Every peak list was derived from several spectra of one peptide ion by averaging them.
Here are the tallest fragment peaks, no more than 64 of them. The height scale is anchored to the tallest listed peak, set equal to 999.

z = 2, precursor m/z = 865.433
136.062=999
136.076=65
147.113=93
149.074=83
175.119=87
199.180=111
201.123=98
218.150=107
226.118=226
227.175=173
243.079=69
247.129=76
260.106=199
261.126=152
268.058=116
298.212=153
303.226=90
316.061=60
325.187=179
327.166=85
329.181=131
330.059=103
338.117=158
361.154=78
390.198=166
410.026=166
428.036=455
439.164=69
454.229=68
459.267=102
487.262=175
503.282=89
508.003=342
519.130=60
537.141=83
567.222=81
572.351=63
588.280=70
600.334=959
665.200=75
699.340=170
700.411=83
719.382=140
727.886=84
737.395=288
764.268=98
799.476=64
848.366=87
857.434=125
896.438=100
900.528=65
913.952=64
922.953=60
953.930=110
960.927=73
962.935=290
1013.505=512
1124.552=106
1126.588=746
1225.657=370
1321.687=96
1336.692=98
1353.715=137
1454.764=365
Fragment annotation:
* 147.11 = y1
* 325.19 = int. PLN
* 329.18 = int. TQV
* 390.20 = y3
* 454.23 = int. PLNE
* 503.28 = y4
* 600.33 = y5
* 719.38 = y6-H2O
* 737.40 = y6
* 1013.51 = y8
* 1126.59 = y9
* 1225.66 = y10
* 1336.69 = y11-NH3
* 1353.72 = y11
Match: M[Oxidation]QTQVLFEHPLNEK
Posterior probability: 0.99
Modifications: oxidation on M1
Calculated mass: 1728.8505 Da
Protein match: Cell division protein ZapD (zapD, P36680)
Position in protein: 1-14

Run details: The sample comes from Escherichia coli. The technique used to fragment the peptides was HCD.